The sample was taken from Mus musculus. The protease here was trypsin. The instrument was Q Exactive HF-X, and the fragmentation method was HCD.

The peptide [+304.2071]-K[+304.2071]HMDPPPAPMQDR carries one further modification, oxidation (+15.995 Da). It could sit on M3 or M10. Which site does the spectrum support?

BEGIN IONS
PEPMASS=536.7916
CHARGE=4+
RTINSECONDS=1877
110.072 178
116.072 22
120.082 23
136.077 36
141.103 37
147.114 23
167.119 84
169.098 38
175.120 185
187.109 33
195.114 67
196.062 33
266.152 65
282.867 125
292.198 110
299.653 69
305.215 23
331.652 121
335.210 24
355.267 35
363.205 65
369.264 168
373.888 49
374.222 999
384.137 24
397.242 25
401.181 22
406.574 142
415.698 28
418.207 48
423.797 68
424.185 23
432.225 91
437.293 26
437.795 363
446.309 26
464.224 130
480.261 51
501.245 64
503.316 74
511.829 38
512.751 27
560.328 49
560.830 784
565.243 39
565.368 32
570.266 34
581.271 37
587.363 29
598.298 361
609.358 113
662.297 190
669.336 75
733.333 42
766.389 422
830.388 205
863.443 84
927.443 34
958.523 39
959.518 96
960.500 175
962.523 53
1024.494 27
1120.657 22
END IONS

The ions b4+++ at 374.222, b4++ at 560.830 and y7 at 830.388 fit M10 and not M3. site: M10 | peptide: [+304.2071]-K[+304.2071]HMDPPPAPM[+15.9949]QDR.

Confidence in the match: firm
Marked peaks:
- imm(H), 110.072
- int PA-CO, 141.103
- int PP-CO, 167.119
- int PA, 169.098
- y1, 175.120
- int PP, 195.114
- int PPA, 266.152
- b2+++, 292.198
- y5-CH4SO++, 299.653
- intact tag, 305.215
- y5++, 331.652
- int PPPA, 363.205
- b1++, 369.264
- b4+++, 374.222
- int HMD, 384.137
- y3-NH3, 401.181
- b5+++, 406.574
- y7++, 415.698
- y3, 418.207
- y8-CH4SO++, 432.225
- b2++, 437.795
- y8++, 464.224
- y4-CH4SO, 501.245
- b3++, 503.316
- y9++, 512.751
- b4++, 560.830
- y4, 565.243
- y10++, 570.266
- y5-CH4SO, 598.298
- b5++, 609.358
- y5, 662.297
- y6-CH4SO, 669.336
- y6, 733.333
- y7-CH4SO, 766.389
- y7, 830.388
- y8-CH4SO, 863.443
- y8, 927.443
- y9-CH4SO, 960.500
- y9, 1024.494
- b4, 1120.657